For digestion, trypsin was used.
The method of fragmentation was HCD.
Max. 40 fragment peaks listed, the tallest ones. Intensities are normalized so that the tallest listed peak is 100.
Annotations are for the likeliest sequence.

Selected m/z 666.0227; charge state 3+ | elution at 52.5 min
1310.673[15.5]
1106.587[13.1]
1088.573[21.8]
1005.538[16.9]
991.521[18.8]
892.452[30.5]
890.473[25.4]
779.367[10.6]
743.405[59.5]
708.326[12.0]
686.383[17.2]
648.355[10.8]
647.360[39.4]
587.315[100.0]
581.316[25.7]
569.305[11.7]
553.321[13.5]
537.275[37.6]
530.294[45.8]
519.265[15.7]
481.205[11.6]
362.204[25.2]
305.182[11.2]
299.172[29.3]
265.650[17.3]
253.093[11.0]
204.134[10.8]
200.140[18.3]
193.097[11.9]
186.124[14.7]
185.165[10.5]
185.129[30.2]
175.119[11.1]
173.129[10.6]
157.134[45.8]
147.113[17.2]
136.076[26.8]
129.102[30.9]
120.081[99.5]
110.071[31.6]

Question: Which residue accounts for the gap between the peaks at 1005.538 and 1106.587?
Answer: The two peaks differ by 101.049; this matches threonine (T), residue mass 101.048.

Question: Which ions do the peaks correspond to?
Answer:
110.071  immonium H
120.081  immonium F
129.102  y1-H2O
147.113  y1
157.134  a2
185.129  b2
186.124  y2-H2O
204.134  y2
253.093  int. DH
265.650  y6^2
299.172  b3
305.182  y3
362.204  y4
481.205  int. LDHD
530.294  y6
569.305  y7-H2O
587.315  y7
686.383  y8
743.405  y9
890.473  y10
892.452  b8
991.521  y11
1005.538  b9
1088.573  b10-H2O
1106.587  b10
1310.673  b12

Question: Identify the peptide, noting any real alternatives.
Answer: IANILDHDITFGVGPAGTGK (confidence 99%)

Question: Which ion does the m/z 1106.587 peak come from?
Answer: m/z 1106.587 is due to b10, that is, the first 10 residues (IANILDHDIT), charge 1+.

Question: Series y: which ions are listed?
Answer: y1, y2, y3, y4, y6, y7, y8, y9, y10 and y11.